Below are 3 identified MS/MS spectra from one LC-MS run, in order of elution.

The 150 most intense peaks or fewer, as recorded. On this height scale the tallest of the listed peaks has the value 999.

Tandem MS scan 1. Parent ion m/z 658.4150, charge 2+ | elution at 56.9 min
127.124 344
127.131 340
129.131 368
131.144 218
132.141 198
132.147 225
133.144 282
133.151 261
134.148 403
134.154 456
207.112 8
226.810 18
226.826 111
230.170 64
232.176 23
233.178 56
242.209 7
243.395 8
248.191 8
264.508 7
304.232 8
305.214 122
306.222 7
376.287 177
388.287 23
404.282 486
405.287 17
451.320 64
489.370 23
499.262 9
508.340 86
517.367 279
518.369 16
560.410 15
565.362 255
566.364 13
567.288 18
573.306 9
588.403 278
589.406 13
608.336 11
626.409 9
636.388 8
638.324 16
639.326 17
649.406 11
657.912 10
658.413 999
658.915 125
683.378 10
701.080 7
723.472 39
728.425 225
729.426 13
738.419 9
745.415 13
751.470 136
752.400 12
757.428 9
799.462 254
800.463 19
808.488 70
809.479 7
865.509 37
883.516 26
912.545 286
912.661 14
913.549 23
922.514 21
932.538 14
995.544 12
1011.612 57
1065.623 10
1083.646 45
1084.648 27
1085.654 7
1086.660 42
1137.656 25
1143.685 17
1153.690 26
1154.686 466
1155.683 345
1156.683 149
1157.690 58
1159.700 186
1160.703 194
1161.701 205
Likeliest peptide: (tmtpro)-VIAYGGK(tmtpro)
P(correct): 0.99
Competing matches: nothing close
PTMs: a TMTpro tag on the N-terminus and a TMTpro tag on K7 | Theoretical neutral mass: 1314.8157 Da | Share of listed intensity explained: 74% | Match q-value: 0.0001 | Protein match: Electron transfer flavoprotein-ubiquinone oxidoreductase (etf-QO, Q6MPB3) | Order not fixed by the main ion series: none
Annotated peaks:
127.124	reporter
127.131	reporter
129.131	reporter
131.144	reporter
132.141	reporter
132.147	reporter
133.144	reporter
133.151	reporter
134.148	reporter
134.154	reporter
305.214	whole tag
376.287	a1
404.282	b1
405.287	b1 M+1
451.320	y1
489.370	a2
508.340	y2
517.367	b2
518.369	b2 M+1
560.410	a3
565.362	y3
566.364	y3 M+1
588.403	b3
589.406	b3 M+1
649.406	precursor-H2O++
658.413	precursor++
658.915	precursor++ M+1
723.472	a4
728.425	y4
729.426	y4 M+1
751.470	b4
799.462	y5
800.463	y5 M+1
808.488	b5
865.509	b6
912.545	y6
913.549	y6 M+1

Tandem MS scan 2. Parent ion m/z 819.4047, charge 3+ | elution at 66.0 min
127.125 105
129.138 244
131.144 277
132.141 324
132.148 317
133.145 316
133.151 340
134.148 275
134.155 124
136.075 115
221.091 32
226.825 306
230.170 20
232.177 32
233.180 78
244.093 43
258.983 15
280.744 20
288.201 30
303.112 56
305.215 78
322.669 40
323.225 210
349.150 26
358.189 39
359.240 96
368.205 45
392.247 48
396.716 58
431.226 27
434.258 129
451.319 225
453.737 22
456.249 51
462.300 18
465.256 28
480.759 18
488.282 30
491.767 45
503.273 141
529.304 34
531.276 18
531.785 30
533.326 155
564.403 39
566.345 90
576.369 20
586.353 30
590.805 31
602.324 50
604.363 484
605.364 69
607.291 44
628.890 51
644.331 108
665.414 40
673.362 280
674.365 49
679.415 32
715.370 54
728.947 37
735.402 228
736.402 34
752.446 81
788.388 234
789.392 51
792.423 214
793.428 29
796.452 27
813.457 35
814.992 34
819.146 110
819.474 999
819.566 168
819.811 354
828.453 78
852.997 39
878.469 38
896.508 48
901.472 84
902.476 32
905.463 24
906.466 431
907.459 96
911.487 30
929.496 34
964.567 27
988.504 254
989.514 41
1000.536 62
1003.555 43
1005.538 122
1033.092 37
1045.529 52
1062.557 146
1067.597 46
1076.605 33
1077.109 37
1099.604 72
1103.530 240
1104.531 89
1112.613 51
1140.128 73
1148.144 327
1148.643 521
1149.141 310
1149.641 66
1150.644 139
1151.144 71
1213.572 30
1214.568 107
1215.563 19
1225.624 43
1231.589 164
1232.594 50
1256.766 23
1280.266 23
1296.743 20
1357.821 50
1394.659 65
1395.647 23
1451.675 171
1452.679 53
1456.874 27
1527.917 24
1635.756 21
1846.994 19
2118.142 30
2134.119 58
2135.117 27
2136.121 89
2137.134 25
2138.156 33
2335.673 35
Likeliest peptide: (tmtpro)-EVAMGNVGYQDSLDANEAIR
P(correct): 0.99
Competing matches: nothing close
PTMs: a TMTpro tag on the N-terminus | Theoretical neutral mass: 2455.1974 Da | Share of listed intensity explained: 52% | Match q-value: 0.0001 | Protein match: DNA-directed RNA polymerase subunit omega (rpoZ, Q6MMQ7) | Order not fixed by the main ion series: I19-R20
Annotated peaks:
127.125	reporter
129.138	reporter
131.144	reporter
132.141	reporter
132.148	reporter
133.145	reporter
133.151	reporter
134.148	reporter
134.155	reporter
136.075	Y immonium
221.091	int(GY)
244.093	int(QD)
288.201	y2
303.112	int(MGN)
305.215	whole tag
349.150	int(GYQ)
359.240	y3
434.258	b1
488.282	y4
533.326	b2
576.369	a3
586.353	b3-H2O
602.324	y5
604.363	b3
605.364	b3 M+1
607.291	y11-H2O++
673.362	y6
674.365	y6 M+1
735.402	b4
736.402	b4 M+1
788.388	y7
789.392	y7 M+1
792.423	b5
793.428	b5 M+1
878.469	a6
901.472	y8
902.476	y8 M+1
906.466	b6
988.504	y9
989.514	y9 M+1
1005.538	b7
1045.529	b8-NH3
1062.557	b8
1103.530	y10
1104.531	y10 M+1
1213.572	y11-H2O
1214.568	y11-NH3
1215.563	y11-NH3 M+1
1225.624	b9
1231.589	y11
1232.594	y11 M+1
1394.659	y12
1451.675	y13
1452.679	y13 M+1

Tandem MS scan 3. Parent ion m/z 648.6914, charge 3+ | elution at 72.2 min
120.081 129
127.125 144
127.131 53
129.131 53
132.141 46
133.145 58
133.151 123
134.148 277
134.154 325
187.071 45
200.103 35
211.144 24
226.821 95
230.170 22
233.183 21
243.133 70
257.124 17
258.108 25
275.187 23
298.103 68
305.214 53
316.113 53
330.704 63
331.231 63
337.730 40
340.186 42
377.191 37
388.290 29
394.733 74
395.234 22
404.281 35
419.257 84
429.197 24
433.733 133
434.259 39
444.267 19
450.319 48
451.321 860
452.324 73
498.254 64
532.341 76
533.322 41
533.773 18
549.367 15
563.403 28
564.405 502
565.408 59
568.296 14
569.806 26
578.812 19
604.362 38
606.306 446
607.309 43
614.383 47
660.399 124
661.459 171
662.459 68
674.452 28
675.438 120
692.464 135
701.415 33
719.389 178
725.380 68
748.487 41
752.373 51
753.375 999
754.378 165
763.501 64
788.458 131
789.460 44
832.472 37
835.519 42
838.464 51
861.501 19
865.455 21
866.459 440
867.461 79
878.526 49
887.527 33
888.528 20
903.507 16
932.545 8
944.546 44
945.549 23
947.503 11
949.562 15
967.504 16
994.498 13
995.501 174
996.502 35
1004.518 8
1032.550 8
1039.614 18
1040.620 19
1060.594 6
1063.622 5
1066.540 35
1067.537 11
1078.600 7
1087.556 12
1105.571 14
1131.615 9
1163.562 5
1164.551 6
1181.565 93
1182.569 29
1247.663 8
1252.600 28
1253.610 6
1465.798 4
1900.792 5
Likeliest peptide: (tmtpro)-EGDFLEADAQLK(tmtpro)
P(correct): 0.99
Competing matches: nothing close
PTMs: a TMTpro tag on the N-terminus and a TMTpro tag on K12 | Theoretical neutral mass: 1943.0497 Da | Share of listed intensity explained: 72% | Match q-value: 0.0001 | Protein match: Chromosome partition protein Smc (smc, Q6MNS9) | Order not fixed by the main ion series: G2-D3
Annotated peaks:
120.081	F immonium
127.125	reporter
127.131	reporter
129.131	reporter
132.141	reporter
133.145	reporter
133.151	reporter
134.148	reporter
134.154	reporter
187.071	int(AD)
200.103	int(AQ)
243.133	int(LE)
258.108	int(ADA)
298.103	int(EAD-H2O)
305.214	whole tag
316.113	int(EAD)
429.197	int(LEAD)
434.259	b1
451.321	y1
452.324	y1 M+1
564.405	y2
565.408	y2 M+1
606.306	b3
607.309	b3 M+1
674.452	y3-H2O
675.438	y3-NH3
692.464	y3
725.380	a4
753.375	b4
754.378	b4 M+1
763.501	y4
838.464	a5
861.501	y5-NH3
866.459	b5
867.461	b5 M+1
878.526	y5
932.545	y6-NH3
949.562	y6
967.504	a6
995.501	b6
996.502	b6 M+1
1060.594	y7-H2O
1066.540	b7
1067.537	b7 M+1
1078.600	y7
1163.562	b8-H2O
1181.565	b8
1182.569	b8 M+1
1252.600	b9
1253.610	b9 M+1

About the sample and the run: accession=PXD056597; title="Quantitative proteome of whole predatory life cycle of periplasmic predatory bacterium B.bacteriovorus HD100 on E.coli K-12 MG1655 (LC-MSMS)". organism=Bdellovibrio bacteriovorus HD100. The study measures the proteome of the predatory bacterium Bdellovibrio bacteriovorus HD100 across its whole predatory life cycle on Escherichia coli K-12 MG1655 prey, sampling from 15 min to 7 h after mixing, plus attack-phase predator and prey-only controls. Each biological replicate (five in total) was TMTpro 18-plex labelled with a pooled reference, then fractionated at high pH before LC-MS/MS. Experimental condition: strain: HD100 and K-12 MG1655; material: cell pellet; genotype: wild type; medium: Ca/HEPES buffer. Cleaved with trypsin. Instrument for these spectra: Orbitrap Fusion Lumos.